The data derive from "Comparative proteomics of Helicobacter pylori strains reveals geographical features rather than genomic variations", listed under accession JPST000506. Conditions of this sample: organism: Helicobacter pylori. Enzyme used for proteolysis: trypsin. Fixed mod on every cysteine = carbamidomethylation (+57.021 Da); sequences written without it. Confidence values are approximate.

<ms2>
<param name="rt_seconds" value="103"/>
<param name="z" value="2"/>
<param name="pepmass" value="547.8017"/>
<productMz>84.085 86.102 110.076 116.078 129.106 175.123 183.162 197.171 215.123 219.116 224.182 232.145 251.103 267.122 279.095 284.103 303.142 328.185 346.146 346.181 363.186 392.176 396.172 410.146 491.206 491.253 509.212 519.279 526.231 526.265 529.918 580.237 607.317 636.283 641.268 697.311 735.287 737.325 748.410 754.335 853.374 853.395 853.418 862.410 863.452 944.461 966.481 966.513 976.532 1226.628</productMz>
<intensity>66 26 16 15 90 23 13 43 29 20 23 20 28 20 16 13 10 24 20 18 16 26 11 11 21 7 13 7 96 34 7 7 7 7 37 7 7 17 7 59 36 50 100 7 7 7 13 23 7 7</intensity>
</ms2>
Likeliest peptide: KIVLDYMGR (almost certain)
PTMs: none; Theoretical neutral mass: 1093.5954 Da; Precursor mass error: -6.0 ppm; Share of listed intensity explained: 43%; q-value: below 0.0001; Protein's organism: Helicobacter pylori
Peak identities: {"175.12": "y1", "224.18": "b2-H2O", "232.15": "y2", "328.19": "internal-VLD", "346.15": "y3-NH3", "363.19": "y3", "392.18": "internal-LDY", "491.25": "internal-VLDY", "509.21": "y4-NH3", "526.23": "y4", "641.27": "y5", "737.33": "y6-NH3", "754.34": "y6", "853.42": "y7", "863.45": "b7", "966.51": "y8"}